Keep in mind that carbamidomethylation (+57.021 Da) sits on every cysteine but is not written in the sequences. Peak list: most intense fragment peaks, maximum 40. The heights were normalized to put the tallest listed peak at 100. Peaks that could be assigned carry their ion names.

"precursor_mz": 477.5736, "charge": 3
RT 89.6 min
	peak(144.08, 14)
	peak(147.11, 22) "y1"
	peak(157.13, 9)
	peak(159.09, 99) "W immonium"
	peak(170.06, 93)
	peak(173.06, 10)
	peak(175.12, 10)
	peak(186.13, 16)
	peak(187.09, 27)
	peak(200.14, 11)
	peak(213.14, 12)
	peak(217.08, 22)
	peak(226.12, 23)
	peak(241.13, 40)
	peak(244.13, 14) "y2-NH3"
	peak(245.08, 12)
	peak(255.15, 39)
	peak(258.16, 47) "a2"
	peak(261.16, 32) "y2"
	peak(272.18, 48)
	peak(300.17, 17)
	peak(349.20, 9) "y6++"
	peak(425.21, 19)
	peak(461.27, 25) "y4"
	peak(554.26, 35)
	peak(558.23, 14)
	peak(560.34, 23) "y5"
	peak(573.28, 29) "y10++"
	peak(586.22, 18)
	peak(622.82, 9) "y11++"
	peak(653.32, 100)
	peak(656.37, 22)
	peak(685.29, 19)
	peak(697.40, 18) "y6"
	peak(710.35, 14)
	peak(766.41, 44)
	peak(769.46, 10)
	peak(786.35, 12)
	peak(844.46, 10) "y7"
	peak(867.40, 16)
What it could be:
  WVGDEFHVTVNK 99%
PTMs: none | Bond coverage: 8 of 11 | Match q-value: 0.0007 | From protein: UDP-N-acetylglucosamine 1-carboxyvinyltransferase (murA, Q6MRK7) | Location: 63-74 | Order not shown by the fragments: G3-E5, T9-V10

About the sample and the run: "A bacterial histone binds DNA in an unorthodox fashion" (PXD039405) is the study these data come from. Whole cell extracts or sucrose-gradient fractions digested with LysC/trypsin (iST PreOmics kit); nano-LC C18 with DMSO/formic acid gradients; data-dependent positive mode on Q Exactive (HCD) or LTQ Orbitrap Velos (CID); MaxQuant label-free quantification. Sample details: organism: Bdellovibrio bacteriovorus; material: cells; extract: whole cell extract; method: Q Exactive, HCD, 120 min gradient. For digestion, trypsin was used. Method used for fragmentation: HCD.